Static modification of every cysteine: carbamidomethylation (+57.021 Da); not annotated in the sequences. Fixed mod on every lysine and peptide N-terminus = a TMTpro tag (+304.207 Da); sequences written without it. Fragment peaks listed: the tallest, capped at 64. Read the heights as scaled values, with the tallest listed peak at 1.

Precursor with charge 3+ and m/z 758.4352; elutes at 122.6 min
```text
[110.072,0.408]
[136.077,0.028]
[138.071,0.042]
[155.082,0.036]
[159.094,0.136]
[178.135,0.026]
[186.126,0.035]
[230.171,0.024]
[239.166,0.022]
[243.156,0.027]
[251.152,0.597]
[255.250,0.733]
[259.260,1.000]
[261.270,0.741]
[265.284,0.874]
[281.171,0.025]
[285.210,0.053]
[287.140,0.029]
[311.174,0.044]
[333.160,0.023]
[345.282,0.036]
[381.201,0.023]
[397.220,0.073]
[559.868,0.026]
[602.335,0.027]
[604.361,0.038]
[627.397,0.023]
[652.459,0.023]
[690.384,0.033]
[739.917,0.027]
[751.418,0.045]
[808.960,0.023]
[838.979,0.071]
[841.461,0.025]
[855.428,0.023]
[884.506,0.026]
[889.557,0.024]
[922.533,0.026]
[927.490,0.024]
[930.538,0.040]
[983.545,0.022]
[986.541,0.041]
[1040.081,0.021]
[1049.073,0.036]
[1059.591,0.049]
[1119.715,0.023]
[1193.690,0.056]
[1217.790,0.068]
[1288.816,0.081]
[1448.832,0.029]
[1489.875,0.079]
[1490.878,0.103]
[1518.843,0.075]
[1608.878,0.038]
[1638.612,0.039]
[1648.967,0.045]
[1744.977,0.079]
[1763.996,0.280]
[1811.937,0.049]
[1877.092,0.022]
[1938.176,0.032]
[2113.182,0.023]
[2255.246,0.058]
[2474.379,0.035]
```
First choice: KPGINVASDWSIHLQ
Probability: 0.99
Mods: only the fixed ones; Chemical formula: C91[13C]14H167N23[15N]4O28; Monoisotopic mass: 2272.2825 Da; Neutral mass: 2272.284 Da; Residues whose order the peaks leave open: K1-N5, S8-D9, H13-Q15
Peak labels: y3 (397.220), b5++ (559.868), b6 (1217.790), b7 (1288.816), b9 (1490.878), b10++ (838.979), b11 (1763.996), b12 (1877.092), b12-NH3++ (930.538), imm. H (110.072), imm. W (159.094)

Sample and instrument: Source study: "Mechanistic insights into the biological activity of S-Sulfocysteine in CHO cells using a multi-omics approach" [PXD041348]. In terms of species, the sample is from Cricetulus griseus. Proteolytic enzyme: trypsin. Instrument for these spectra: timsTOF Pro.